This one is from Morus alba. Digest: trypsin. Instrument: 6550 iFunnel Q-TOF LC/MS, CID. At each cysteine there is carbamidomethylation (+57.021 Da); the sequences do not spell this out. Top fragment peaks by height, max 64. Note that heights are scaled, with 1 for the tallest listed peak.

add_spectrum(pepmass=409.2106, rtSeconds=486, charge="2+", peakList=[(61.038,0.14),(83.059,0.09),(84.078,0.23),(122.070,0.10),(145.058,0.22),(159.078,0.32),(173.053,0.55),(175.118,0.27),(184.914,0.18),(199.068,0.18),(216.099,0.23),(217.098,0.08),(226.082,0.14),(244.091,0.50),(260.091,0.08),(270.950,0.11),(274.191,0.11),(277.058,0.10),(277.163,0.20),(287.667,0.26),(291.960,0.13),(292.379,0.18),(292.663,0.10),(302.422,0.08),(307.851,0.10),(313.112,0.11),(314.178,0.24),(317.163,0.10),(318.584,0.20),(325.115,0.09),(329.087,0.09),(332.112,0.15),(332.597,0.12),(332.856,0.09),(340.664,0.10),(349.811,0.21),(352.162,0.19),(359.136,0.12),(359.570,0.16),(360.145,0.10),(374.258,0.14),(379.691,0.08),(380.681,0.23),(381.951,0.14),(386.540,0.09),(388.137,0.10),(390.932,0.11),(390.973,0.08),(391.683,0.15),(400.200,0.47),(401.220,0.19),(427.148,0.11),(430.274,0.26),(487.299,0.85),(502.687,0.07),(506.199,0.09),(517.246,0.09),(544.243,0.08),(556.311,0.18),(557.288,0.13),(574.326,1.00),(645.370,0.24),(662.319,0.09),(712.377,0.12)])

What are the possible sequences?
DGASGGVVR [confident, 99%]

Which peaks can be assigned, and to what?
y6+ 574.326, y5+ 487.299, b2+ 173.053, b3+ 244.091, precursor-H2O++ 400.200, y1+ 175.118, y6++ 287.667, y4+ 430.274, y7+ 645.370, y7-H2O++ 314.178, a3+ 216.099, a2+ 145.058, y6-H2O+ 556.311, b3-H2O+ 226.082, b6-H2O+ 427.148, b4-H2O+ 313.112, y2+ 274.191, b5+ 388.137, b7+ 544.243